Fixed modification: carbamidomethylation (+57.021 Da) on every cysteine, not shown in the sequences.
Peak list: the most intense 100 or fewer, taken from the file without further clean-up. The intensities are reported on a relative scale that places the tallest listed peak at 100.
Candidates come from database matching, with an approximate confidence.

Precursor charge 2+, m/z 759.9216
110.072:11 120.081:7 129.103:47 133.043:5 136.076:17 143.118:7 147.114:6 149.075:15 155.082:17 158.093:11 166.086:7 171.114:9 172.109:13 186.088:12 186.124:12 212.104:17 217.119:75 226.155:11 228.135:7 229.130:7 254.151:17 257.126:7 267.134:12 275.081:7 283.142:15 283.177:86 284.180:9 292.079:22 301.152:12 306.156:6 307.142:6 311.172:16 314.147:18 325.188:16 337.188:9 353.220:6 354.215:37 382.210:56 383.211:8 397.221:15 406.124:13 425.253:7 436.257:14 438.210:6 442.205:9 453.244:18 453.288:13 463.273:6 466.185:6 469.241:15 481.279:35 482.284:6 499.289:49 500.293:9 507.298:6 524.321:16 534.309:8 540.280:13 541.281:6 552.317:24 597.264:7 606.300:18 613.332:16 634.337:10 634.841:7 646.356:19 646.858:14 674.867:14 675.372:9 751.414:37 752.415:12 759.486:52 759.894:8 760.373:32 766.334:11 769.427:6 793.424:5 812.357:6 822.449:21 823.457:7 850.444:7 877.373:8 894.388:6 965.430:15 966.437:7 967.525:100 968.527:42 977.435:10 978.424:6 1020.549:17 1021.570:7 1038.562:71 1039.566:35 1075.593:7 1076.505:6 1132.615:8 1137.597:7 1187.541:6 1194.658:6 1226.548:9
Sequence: VAGPGVAPTGVNPGKPT, 0.99
Mods: none
Theoretical neutral mass: 1517.8202 Da
Precursor error: +5.6 ppm
Share of listed intensity explained: 59%
Bond coverage: 10 of 16
Protein: Calponin-homology (CH) domain-containing protein (NEMVEDRAFT_v1g239614, A7RNL3)
Location: 1388-1404
Termini: one end was not made by the enzyme
Residues whose order the peaks leave open: V1-A2, P8-T9, G10-V11, P13-K15, P16-T17
Annotation: 217.119 is y_2+ +PT; 499.289 is y_5+ +PGK; 613.332 is y_6+ +N; 769.427 is y_8+ +GV; 967.525 is y_10+ +PT; 1038.562 is y_11+ +A; 1194.658 is y_13+ +GV; 646.356 is y_14++ +P; 674.867 is y_15++ +G; 171.114 is b_2+ +VA; 228.135 is b_3+ +G; 325.188 is b_4+ +P; 382.210 is b_5+ +G; 481.279 is b_6+ +V; 552.317 is b_7+ +A; 1020.549 is b_12+; 463.273 is b_6-H2O+; 534.309 is b_7-H2O+; 143.118 is a_2+; 354.215 is a_5+; 524.321 is a_7+; 751.414 is precursor-NH3++; 155.082 is internal-GP; 186.124 is internal-GK; 212.104 is internal-NP; 226.155 is internal-KP; 254.151 is internal-PGV; 283.142 is internal-AGPG; 283.177 is internal-PGK; 311.172 is internal-VNP; 397.221 is internal-NPGK; 469.241 is internal-PTGVN; 284.180 is internal-PGK iso1; 383.211 is b_5+ iso1; 482.284 is b_6+ iso1; 500.293 is y_5+ iso1; 646.858 is y_14++ iso1; 675.372 is y_15++ iso1; 968.527 is y_10+ iso1; 1039.566 is y_11+ iso1

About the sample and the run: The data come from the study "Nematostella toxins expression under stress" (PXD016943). Species of origin: Nematostella vectensis. Sample conditions: material: whole polyps (3 females pooled); strain: North Carolina population; treatment: control (20 °C, normal conditions). Digestion was done with trypsin. The instrument was Q Exactive, and the fragmentation method was HCD.